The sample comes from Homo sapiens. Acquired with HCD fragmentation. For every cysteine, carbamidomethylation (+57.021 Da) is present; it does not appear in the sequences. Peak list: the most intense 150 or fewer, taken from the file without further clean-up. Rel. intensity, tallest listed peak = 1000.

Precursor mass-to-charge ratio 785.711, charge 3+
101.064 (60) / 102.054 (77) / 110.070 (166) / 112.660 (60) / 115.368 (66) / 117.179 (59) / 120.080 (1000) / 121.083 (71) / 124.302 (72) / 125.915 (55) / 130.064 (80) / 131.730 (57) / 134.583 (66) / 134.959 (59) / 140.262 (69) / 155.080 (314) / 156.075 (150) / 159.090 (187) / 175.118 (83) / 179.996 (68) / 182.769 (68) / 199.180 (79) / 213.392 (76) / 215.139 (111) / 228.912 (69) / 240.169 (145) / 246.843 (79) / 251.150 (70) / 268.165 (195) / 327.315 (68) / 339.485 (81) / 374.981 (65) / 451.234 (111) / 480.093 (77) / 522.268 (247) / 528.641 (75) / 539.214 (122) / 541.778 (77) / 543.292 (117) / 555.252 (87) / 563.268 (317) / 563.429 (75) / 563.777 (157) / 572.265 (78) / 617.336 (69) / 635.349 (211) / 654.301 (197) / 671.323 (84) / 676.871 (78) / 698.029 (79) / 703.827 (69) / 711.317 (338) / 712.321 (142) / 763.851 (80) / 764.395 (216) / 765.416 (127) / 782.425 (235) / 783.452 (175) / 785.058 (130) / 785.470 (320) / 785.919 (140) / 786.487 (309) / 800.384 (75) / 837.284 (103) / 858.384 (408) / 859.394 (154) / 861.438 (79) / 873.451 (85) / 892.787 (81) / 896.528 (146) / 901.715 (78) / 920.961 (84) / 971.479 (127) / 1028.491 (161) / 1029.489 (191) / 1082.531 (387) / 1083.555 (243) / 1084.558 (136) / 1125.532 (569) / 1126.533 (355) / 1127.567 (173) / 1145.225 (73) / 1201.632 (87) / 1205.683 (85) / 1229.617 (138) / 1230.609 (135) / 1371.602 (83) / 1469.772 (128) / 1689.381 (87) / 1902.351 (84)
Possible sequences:
#1 EAALHIFWNFPGIFGNQQQH with an M+1 precursor (confidence 85%)
Modified residues: none
Bond coverage: 11 of 19
Source protein: Importin-5 (IPO5, O00410)
Location: 149-168
Organism: Homo sapiens
Ions assigned: y1 at 156.075; y5 at 654.301; y6 at 711.317; y7 at 858.384; y8 at 971.479; y9 at 1028.491; y10 at 1125.532; y10^2+ at 563.268; b5 at 522.268; b6 at 635.349; b7 at 782.425; b9 at 1082.531; b9^2+ at 541.778; b10 at 1229.617; b6-18 at 617.336; b7-18 at 764.395; a1 at 102.054; int(PG) at 155.080; int(LH) at 251.150; int(PGI) at 268.165; imm(H) at 110.070; imm(F) at 120.080; imm(W) at 159.090; imm(F) isotope at 121.083; y6 isotope at 712.321; y7 isotope at 859.394; y9 isotope at 1029.489; y10 isotope at 1126.533